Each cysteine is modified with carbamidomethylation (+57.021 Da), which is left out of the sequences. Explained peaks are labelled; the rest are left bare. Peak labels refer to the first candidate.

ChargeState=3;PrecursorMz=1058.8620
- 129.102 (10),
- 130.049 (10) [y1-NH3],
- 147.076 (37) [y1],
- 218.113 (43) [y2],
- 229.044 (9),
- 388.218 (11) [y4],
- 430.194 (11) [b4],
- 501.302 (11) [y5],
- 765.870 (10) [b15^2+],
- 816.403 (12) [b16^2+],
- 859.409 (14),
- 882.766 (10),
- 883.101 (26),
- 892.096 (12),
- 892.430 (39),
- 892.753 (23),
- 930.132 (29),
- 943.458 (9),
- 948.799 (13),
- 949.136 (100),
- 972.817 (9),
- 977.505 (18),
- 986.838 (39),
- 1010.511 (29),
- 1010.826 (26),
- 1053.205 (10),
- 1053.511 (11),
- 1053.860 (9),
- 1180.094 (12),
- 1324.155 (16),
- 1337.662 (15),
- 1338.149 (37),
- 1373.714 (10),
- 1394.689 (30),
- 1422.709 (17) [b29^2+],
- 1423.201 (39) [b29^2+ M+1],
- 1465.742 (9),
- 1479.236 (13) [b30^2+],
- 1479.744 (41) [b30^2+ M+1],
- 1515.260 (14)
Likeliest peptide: KADDLGKGGNEESTKTGNAGSRLACGVIGIAQ, fairly high
PTMs: only the fixed ones
Molecular formula: C129H220N42O49S
Theoretical neutral mass: 3173.5735 Da
Matched intensity: 30%
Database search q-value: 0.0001
Protein match: Superoxide dismutase [Cu-Zn] (SOD1, P00441)
Residues whose order the peaks leave open: K1-D4, L5-K15, G17-V27

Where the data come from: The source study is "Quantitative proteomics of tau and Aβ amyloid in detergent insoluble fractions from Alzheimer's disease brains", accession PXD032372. Material from Homo sapiens was analysed. Sample conditions: material: frontal cortex; clinical group: Alzheimer's disease. The protease used was Lys-N. Acquired on Orbitrap Eclipse with HCD.